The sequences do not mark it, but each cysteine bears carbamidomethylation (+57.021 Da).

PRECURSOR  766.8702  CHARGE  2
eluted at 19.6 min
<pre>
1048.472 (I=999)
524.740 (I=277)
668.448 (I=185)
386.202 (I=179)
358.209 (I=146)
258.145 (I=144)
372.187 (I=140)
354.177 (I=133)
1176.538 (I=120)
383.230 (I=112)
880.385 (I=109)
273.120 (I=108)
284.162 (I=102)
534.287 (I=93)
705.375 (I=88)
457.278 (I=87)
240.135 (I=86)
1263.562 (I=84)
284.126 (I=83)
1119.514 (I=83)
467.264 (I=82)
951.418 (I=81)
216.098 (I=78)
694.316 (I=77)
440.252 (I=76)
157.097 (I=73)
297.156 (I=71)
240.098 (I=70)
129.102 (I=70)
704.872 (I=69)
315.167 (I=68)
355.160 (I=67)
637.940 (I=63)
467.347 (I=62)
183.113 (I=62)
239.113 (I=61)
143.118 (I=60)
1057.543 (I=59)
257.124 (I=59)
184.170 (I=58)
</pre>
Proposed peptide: VGLSGAPADACSTAQK
Conf.: very strong
Competing matches: n/a
PTMs: only the fixed ones; Elemental formula: C62H105N19O24S; Monoisotopic mass: 1531.7301 Da; Cleavages seen: 9 of 15; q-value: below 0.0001; Protein match: N-acylneuraminate cytidylyltransferase (CMAS, Q8NFW8); Residues: 384-399; Protein's organism: Homo sapiens; Neutral mass: 1531.726 Da
Assigned peaks:
129.10: a2
157.10: b2
216.10: internal-SGA
240.14: internal-APA
258.15: y2-NH3
284.13: internal-PAD
297.16: internal-GAPA
315.17: internal-GLSG
355.16: internal-APAD
467.26: b6-H2O
524.74: y10++
534.29: y5
694.32: y6
880.39: y8
951.42: y9
1048.47: y10
1119.51: y11
1176.54: y12
1263.56: y13

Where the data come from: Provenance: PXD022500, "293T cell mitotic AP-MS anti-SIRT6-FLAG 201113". The biological material was derived from Homo sapiens. Sample details: strain: HEK293T; material: cells; treatment: paclitaxel (mitotic arrest); time: mitosis; medium: DMEM with 10% fetal bovine serum; extract: anti-FLAG immunoprecipitation, in-gel digest. Proteins were cut into peptides with trypsin. Fragment spectra were generated by HCD and measured on Q Exactive HF.